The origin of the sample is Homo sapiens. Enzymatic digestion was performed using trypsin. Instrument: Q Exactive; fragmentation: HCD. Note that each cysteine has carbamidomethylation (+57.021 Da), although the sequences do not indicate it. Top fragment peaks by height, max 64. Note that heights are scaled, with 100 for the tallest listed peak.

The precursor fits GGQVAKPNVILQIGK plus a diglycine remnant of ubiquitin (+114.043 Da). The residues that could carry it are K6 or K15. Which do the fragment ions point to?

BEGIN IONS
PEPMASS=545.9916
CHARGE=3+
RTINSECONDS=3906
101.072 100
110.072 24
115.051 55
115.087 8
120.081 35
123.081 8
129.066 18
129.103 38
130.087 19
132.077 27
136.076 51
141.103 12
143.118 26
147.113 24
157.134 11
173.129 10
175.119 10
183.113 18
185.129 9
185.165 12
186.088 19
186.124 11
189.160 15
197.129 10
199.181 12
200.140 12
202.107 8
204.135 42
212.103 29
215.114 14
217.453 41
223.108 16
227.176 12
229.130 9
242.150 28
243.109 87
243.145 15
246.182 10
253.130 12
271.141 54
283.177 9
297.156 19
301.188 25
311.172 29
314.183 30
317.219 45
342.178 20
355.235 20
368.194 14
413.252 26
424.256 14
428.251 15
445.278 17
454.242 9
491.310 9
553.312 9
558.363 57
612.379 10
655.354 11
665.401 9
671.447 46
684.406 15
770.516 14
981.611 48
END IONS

K6 is the modified position, so the peptide reads GGQVAK(gg)PNVILQIGK. The site that agrees with y5 at 558.363, y6 at 671.447 and y9 at 981.611 is K6 and not K15.

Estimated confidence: 0.99
Fragment assignments:
mz,ion
101.072,Imm-Q
115.051,b2
129.103,y1-H2O
130.087,y1-NH3
147.113,y1
186.124,y2-H2O
204.135,y2
215.114,a3
243.109,b3
311.172,internal PNV
314.183,a4
317.219,y3
342.178,b4
355.235,internal ILQ
368.194,b7-NH3++
413.252,internal VAK(gg)
424.256,internal PNVI
428.251,y4-NH3
445.278,y4
454.242,internal K(gg)PN
491.310,y9++
553.312,internal K(gg)PNV
558.363,y5
612.379,y10++
655.354,b6
665.401,internal PNVILQ
671.447,y6
770.516,y7
981.611,y9